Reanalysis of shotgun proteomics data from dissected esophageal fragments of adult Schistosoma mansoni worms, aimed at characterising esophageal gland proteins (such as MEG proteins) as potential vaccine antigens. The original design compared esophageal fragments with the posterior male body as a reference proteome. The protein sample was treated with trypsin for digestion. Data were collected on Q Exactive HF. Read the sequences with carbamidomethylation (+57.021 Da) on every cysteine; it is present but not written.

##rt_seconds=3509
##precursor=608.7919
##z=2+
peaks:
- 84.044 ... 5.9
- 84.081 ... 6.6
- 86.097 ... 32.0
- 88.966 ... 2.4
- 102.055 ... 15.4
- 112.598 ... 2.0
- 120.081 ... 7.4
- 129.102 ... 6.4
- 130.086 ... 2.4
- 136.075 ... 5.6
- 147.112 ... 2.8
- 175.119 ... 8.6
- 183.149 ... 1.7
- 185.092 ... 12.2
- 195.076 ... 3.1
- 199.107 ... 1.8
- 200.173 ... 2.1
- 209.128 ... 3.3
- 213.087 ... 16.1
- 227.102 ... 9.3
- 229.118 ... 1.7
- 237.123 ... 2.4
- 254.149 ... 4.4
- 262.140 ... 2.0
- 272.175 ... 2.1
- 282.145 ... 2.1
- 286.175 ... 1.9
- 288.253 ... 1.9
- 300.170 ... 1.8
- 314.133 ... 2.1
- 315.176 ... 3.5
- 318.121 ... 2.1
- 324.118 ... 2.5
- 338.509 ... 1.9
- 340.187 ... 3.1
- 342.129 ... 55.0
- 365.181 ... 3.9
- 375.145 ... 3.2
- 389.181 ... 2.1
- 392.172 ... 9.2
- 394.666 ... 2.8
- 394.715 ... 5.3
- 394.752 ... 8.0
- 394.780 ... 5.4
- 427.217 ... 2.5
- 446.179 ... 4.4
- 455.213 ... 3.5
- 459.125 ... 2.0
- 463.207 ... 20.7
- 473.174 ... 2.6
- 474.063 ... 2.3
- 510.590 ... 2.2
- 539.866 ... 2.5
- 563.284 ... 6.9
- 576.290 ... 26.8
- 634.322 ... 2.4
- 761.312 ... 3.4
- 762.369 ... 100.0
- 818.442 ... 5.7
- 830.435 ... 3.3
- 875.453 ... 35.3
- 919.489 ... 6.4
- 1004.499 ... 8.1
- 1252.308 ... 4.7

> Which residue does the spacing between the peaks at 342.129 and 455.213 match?
For a gap of 113.084, the match is leucine or isoleucine (L/I), with residue mass 113.084.

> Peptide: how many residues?
It contains 10 residues.

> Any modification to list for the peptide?
No, none.

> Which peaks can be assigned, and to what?
m/z 175.12: y1
m/z 392.17: y3
m/z 463.21: y4
m/z 576.29: y5
m/z 762.37: y6
m/z 875.45: y7
m/z 1004.50: y8
m/z 213.09: b2
m/z 342.13: b3
m/z 455.21: b4
m/z 318.12: y2-NH3
m/z 375.15: y3-NH3
m/z 446.18: y4-NH3
m/z 195.08: b2-H2O
m/z 324.12: b3-H2O
m/z 185.09: a2
m/z 314.13: a3
m/z 427.22: a4
m/z 199.11: internal-PE-CO
m/z 227.10: internal-PE
m/z 272.18: internal-IW-CO
m/z 300.17: internal-IW
m/z 340.19: internal-PEI
m/z 84.04: imm E-H2O
m/z 86.10: imm L/I
m/z 102.06: imm E

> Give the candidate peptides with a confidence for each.
1. DPEIWLAGCR (99%)

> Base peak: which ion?
At m/z 762.369 the ion is y6, which denotes the last 6 residues (WLAGCR), charge 1+.

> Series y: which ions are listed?
y1, y3, y4, y5, y6, y7 and y8.

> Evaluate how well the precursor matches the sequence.
The theoretical value, m/z 608.7926, yields a relative error of -1.1 ppm.

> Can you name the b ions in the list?
b2, b3 and b4.